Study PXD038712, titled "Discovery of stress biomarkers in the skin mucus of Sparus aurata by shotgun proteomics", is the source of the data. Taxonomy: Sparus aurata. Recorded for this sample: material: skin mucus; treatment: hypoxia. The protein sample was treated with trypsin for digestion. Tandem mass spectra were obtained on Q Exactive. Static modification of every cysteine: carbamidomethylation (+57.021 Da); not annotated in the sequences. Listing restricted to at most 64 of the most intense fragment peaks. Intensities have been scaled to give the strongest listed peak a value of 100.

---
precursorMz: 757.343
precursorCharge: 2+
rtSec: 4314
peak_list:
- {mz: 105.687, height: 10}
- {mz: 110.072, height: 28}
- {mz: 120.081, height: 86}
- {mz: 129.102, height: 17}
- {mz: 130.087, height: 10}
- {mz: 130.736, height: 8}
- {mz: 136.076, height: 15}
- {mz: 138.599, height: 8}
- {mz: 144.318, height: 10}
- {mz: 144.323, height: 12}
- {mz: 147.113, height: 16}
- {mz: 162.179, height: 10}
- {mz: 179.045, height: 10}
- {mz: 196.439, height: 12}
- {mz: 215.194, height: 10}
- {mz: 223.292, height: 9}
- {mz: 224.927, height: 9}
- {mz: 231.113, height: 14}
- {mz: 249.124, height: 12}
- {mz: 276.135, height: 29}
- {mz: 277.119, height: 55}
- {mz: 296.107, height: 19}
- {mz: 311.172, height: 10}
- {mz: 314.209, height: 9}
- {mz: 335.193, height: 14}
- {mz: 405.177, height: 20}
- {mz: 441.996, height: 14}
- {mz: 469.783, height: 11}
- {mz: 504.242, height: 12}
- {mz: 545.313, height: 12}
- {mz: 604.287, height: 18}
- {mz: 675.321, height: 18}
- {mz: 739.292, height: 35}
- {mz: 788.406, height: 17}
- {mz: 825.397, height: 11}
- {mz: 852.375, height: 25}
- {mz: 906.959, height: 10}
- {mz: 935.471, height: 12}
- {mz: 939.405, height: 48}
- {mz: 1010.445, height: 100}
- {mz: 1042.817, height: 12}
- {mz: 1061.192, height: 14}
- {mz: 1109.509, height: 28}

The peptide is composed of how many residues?
A total of 14 residues.

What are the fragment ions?
147.113 [y1+ +K], 335.193 [y3+ +TS], 739.292 [y6+ +CDE], 852.375 [y7+ +L], 939.405 [y8+ +S], 1010.445 [y9+ +A], 1109.509 [y10+ +V], 276.135 [b3+ +GAF], 405.177 [b4+ +E], 504.242 [b5+ +V], 129.102 [y1-H2O+], 130.087 [y1-NH3+], 249.124 [int FE-CO], 277.119 [int FE], 120.081 [Imm-F]

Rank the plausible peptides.
GAFEVASLCDETSK
Assignment confidence: 0.99
Likely co-fragmented peptide: CYEQFLAPTCAR, charge 2, m/z 758.34; its peaks: 604.287 [y5+], 675.321 [y6+], 788.406 [y7+], 935.471 [y8+]